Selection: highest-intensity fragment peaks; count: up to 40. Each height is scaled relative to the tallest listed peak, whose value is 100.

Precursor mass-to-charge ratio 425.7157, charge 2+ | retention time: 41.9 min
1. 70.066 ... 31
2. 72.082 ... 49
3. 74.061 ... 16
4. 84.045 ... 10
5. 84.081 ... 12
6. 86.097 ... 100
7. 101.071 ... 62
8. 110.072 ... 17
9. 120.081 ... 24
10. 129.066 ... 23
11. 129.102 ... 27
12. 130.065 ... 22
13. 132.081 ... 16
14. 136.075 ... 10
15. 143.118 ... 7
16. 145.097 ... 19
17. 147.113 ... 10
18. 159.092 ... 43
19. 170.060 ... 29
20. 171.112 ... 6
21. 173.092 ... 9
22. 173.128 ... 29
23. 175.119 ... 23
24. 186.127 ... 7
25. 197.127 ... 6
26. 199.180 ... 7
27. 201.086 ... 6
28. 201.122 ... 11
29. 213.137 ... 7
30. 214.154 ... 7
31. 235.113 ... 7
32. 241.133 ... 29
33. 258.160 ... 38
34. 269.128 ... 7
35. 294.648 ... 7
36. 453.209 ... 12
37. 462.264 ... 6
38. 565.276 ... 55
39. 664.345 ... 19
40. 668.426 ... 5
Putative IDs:
1. WVCSSLR (near certain, 99%)
Mods: none | Backbone bonds with an ion: 4 of 6 | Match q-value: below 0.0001
Assignments: y1 175.12; y4 462.26; y5 565.28; y6 664.35; a2 258.16; int. SL-CO 173.13; int. SL 201.12; V immonium 72.08; L/I immonium 86.10; W immonium 159.09

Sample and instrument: organism=Homo sapiens. Sample details: strain: HEK293; material: cell lysate; extract: GFP-Trap affinity pull-down. The protease here was trypsin. Acquisition: HCD on Q Exactive HF-X.